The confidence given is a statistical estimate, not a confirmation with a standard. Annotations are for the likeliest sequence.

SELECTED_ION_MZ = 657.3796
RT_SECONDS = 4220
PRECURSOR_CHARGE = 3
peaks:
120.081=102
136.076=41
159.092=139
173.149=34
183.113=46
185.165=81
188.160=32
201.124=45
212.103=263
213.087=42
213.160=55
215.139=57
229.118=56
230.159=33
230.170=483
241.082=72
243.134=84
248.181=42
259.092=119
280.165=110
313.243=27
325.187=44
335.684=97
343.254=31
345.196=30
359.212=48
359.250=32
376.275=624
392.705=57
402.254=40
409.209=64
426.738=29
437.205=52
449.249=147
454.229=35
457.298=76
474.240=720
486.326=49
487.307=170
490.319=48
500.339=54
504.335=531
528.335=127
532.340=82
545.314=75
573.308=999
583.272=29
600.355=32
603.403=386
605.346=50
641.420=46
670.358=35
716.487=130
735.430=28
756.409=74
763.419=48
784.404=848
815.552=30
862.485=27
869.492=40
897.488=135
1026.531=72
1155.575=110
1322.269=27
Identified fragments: y1 +K(+229.16) at 376.275, y2 +Q at 504.335, y3 +V at 603.403, y4 +I at 716.487, y5 +V at 815.552, b1 +(+229.16)-E at 359.212, b2 +D at 474.240, b3 +V at 573.308, b4 +P at 670.358, b5 +N at 784.404, b6 +L at 897.488, b7 +E at 1026.531, b8 +E at 1155.575, y1-NH3 at 359.250, y2-H2O at 486.326, y2-NH3 at 487.307, a3 at 545.314, a5 at 756.409, a6 at 869.492, int(VI-CO) at 185.165, int(EV-CO) at 201.124, int(PN) at 212.103, int(VI) at 213.160, int(LE-CO) at 215.139, int(EV) at 229.118, int(EE-H2O) at 241.082, int(LE) at 243.134, int(EE) at 259.092, int(PNL) at 325.187, int(PNLE) at 454.229, int(PNLEE) at 583.272, cleaved tag at 230.170
Hits:
- (+229.16)-EDVPNLEEVIVQK(+229.16) (0.99)
Share of listed intensity explained: 78%
Cleavages seen: 12 of 12
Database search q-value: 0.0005
Measured neutral mass: 1969.117 Da

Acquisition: Derived from Lathyrus oleraceus subsp. oleraceus. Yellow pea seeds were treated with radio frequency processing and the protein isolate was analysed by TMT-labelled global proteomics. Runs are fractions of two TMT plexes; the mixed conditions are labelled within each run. Sample conditions: material: seed protein isolate. The protein sample was treated with trypsin for digestion. Data were collected with HCD fragmentation on Q Exactive.